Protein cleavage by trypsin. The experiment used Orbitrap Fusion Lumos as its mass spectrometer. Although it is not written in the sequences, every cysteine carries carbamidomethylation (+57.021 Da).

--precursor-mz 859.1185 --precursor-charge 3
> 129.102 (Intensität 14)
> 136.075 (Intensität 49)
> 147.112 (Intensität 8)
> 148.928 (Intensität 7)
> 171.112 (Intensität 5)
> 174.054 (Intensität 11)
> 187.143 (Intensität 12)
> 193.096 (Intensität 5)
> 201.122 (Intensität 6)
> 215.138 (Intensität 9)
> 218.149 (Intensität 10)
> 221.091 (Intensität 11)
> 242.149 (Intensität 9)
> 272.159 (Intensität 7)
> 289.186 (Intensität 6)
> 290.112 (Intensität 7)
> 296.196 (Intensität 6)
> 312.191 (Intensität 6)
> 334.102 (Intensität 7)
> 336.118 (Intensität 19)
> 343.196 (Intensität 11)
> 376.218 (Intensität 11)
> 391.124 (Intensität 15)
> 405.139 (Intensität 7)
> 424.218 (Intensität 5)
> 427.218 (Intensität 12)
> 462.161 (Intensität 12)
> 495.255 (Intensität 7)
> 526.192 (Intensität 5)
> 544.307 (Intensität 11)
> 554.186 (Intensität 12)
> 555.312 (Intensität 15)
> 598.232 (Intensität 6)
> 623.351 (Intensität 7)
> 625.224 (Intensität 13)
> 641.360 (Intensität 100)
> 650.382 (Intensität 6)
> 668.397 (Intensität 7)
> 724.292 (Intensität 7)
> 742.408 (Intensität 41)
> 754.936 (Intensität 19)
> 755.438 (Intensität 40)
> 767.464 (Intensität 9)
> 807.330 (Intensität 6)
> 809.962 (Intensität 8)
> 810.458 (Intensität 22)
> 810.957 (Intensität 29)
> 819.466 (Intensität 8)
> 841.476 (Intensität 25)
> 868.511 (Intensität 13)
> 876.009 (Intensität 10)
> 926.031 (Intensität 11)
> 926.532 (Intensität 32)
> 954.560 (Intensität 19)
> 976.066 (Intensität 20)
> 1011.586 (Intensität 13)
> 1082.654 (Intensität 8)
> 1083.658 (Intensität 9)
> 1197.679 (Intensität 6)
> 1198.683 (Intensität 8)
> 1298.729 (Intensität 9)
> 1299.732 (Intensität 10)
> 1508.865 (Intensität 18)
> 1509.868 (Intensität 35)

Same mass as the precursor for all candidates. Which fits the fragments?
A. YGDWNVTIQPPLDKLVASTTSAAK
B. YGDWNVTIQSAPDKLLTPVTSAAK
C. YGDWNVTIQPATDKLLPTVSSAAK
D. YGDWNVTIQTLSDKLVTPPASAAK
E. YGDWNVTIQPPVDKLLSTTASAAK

Candidate D. Compare the matched b and y ions: 6 for A, 6 for B, 6 for C, 13 for D and 6 for E.

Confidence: confident
Peak annotations: 129.102 [y1-H2O], 136.075 [Imm-Y], 147.112 [y1], 193.096 [a2], 201.122 [y2-NH3], 218.149 [y2], 221.091 [b2], 272.159 [y3-NH3], 289.186 [y3], 336.118 [b3], 343.196 [internal TIQ], 376.218 [y4], 424.218 [internal PPASA], 495.255 [internal PPASAA], 544.307 [y6], 623.351 [y7-H2O], 641.360 [y7], 742.408 [y8], 841.476 [y9], 954.560 [y10], 1082.654 [y11], 1083.658 [y11 iso1], 1197.679 [y12], 1198.683 [y12 iso1]